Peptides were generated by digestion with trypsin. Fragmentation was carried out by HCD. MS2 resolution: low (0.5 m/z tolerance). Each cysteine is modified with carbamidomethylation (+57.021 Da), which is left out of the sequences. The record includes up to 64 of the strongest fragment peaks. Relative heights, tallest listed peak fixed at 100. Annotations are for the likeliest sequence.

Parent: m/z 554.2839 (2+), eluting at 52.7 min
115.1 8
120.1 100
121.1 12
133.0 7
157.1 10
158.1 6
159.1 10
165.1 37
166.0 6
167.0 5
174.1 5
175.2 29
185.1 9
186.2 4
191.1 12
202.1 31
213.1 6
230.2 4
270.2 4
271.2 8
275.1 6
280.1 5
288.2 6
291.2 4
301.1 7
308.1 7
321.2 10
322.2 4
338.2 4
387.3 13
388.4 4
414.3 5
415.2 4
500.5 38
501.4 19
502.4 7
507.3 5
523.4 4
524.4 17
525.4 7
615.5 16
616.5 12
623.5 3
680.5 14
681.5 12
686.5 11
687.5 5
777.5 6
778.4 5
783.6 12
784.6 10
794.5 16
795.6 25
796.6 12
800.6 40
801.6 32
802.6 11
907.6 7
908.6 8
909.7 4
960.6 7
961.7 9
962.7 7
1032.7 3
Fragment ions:
175.2 y1
288.2 y2
387.3 y3
500.5 y4
615.5 y5
686.5 y6
800.6 y7
960.6 y8
270.2 y2-H2O
271.2 y2-NH3
783.6 y7-NH3
291.2 b2-NH3
280.1 a2
388.4 y3 isotope
687.5 y6 isotope
Candidate: FCNADIVIR
Reliability: 0.99
Could also be: -
Modifications: only the fixed ones | Elemental formula: C48H78N14O14S | Observed mass: 1106.553 Da | Cleavage: one end was not made by the enzyme | Order not fixed by the main ion series: none